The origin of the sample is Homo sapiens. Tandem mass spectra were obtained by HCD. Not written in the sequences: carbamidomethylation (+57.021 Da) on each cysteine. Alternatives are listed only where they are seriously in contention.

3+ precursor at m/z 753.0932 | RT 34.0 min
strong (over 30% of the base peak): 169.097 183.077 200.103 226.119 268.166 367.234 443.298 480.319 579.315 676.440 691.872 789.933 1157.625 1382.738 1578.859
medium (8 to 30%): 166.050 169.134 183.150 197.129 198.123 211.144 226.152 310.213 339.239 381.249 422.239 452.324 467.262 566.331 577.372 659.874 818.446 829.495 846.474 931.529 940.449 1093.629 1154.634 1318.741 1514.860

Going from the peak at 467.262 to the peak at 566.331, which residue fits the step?
The residue matching the gap of 99.069 is valine (V), residue mass 99.068.

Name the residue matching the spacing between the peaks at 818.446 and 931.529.
The distance between the peaks is 113.083, which fits the residue mass of leucine or isoleucine (L/I), 113.084.

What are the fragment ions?
y4+ at 443.298, y7+ +M[+15.9949]EV at 818.446, y8+ +I at 931.529, y10+ +PE at 1157.625, y10++ at 579.315, y12+ +PQ at 1382.738, y12++ at 691.872, y14+ +PV at 1578.859, y14++ at 789.933, y15++ +L at 846.474, b2+ +AQ at 200.103, b5+ +PAV at 467.262, b6+ +V at 566.331, y10-CH4SO+ at 1093.629, y12-CH4SO+ at 1318.741, y12-CH4SO++ at 659.874, y14-CH4SO+ at 1514.860, b2-NH3+ at 183.077, int PA at 169.097, int PV-CO at 169.134, int LP-CO at 183.150, int PV at 197.129, int QP-CO at 198.123, int LP at 211.144, int QP at 226.119, int PAV at 268.166, int VLP at 310.213, int PAVV at 367.234, int PVPQ at 422.239, int PAVVL at 480.319, int PAVVLP at 577.372

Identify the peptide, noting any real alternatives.
- AQPAVVLPVPQPEIM[+15.9949]EVPKAK - 99%

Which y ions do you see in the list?
y4, y7, y8, y10, y12, y14 and y15.

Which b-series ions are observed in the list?
b2, b5 and b6.

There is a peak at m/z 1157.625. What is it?
The ion y10+ gives the peak at m/z 1157.625; it corresponds to the last 10 residues (PEIMEVPKAK), charge 1+.

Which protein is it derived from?
Beta-casein (CSN2, P05814), residues 85 to 105.